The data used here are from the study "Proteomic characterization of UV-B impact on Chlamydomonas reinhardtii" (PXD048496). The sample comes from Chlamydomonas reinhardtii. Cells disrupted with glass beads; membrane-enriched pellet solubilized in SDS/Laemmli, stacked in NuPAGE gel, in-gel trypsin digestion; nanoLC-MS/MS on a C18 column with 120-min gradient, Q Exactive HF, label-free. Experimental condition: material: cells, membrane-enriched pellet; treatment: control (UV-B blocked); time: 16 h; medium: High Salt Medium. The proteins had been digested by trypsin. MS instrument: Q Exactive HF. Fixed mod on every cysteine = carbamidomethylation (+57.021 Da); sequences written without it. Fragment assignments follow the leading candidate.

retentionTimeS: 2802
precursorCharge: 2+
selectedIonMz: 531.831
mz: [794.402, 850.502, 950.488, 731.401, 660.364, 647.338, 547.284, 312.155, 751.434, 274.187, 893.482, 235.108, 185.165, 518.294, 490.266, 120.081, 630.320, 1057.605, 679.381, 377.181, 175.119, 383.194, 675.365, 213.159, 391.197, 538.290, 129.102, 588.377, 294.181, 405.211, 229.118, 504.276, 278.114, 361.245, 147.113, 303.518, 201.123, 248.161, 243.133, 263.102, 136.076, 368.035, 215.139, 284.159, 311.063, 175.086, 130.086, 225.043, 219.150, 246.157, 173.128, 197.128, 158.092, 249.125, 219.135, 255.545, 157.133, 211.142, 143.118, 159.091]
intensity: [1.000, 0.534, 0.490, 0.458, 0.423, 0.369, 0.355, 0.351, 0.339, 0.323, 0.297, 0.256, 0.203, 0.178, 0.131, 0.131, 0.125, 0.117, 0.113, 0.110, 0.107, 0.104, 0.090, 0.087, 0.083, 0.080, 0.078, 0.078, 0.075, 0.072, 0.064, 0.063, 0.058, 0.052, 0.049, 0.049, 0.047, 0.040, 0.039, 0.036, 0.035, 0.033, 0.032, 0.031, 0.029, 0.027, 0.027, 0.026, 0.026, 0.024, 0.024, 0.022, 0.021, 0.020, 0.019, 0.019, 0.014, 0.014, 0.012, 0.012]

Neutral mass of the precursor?
1061.647 Da, where the mass equals 2 times (m/z − 1.00728).

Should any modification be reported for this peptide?
No reportable modification.

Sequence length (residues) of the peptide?
Residues: 9.

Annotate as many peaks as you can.
  129.102 y1-H2O
  130.086 y1-NH3
  136.076 Y immonium
  147.113 y1
  185.165 a2
  213.159 b2
  248.161 y2
  361.245 y3
  588.377 y5
  751.434 y6
  850.502 y7

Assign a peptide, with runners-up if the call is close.
VLVYNLITK, near certain, 99%
Likely also present: LGVFELTER (2+, m/z 532.29): y1 175.119, y3 405.211, y4 518.294, y5 647.338, y6 794.402, y8 950.488